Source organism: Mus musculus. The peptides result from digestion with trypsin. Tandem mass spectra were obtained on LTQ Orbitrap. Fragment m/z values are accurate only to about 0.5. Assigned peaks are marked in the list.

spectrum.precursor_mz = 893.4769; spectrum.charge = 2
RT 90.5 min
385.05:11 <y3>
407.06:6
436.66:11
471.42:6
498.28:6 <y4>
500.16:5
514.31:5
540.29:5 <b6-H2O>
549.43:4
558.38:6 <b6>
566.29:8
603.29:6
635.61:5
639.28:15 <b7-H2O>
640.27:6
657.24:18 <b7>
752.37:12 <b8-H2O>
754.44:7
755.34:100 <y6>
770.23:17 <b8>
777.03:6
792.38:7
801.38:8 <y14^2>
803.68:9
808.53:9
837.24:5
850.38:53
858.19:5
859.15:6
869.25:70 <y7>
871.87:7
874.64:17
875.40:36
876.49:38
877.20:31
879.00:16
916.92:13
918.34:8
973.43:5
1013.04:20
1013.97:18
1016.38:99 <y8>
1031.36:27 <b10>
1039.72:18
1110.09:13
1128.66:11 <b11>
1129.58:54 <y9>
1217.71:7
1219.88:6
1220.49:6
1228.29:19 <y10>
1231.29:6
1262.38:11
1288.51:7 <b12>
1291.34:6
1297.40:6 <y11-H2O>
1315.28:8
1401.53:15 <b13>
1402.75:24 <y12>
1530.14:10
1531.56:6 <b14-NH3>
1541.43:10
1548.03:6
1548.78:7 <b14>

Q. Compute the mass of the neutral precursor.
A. Neutral mass = 2 × (m/z − 1.00728) = 1784.939 Da.

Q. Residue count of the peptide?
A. Length: 16 residues.

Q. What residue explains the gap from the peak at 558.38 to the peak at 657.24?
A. That is a gap of 98.86, so it matches valine (V) (residue mass 99.07).

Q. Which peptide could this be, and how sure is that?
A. AIAQSSVIFNPC(+57.02)LFGR(+6.02)
Confidence in the match: high

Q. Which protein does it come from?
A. Liver carboxylesterase 1 (Ces1, Q8VCC2), residues 243 to 258.

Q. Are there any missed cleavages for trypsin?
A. No.

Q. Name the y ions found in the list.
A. y3, y4, y6, y7, y8, y9, y10, y12 and y14.

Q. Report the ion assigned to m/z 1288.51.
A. At m/z 1288.51 the ion is b12, which denotes the first 12 residues (AIAQSSVIFNPC), charge 1+.